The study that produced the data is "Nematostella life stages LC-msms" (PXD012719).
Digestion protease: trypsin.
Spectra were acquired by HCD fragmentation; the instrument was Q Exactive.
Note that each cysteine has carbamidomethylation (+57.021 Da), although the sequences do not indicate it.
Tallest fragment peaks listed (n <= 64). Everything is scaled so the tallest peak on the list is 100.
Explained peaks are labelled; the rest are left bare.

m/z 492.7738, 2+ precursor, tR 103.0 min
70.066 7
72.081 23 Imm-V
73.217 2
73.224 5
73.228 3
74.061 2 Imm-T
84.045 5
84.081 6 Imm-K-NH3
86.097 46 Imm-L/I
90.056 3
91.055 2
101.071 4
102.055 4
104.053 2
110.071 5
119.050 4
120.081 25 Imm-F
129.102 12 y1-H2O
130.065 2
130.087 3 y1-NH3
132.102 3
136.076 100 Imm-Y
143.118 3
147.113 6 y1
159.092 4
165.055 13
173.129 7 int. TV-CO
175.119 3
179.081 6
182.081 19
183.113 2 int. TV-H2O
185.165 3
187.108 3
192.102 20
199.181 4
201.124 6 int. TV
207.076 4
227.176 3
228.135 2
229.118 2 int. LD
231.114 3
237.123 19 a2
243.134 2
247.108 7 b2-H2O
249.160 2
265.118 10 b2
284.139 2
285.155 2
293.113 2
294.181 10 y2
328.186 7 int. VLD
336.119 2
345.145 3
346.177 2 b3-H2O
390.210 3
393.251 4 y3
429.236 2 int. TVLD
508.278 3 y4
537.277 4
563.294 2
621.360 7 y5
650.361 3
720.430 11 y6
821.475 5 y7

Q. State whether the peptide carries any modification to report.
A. Nope.

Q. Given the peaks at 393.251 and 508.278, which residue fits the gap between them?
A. The match is aspartate (D): gap 115.027, residue mass 115.027.

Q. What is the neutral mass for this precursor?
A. 983.533 Da, where the mass equals 2 times (m/z − 1.00728).

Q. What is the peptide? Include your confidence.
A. YTVLDVFK
Certainty: high, 99%

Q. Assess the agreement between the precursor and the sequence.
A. +0.3 ppm, based on a calculated m/z of 492.7737.

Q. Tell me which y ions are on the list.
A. y1, y2, y3, y4, y5, y6 and y7.

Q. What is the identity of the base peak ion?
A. The ion at m/z 136.076 is Imm-Y, corresponding to the immonium ion of tyrosine.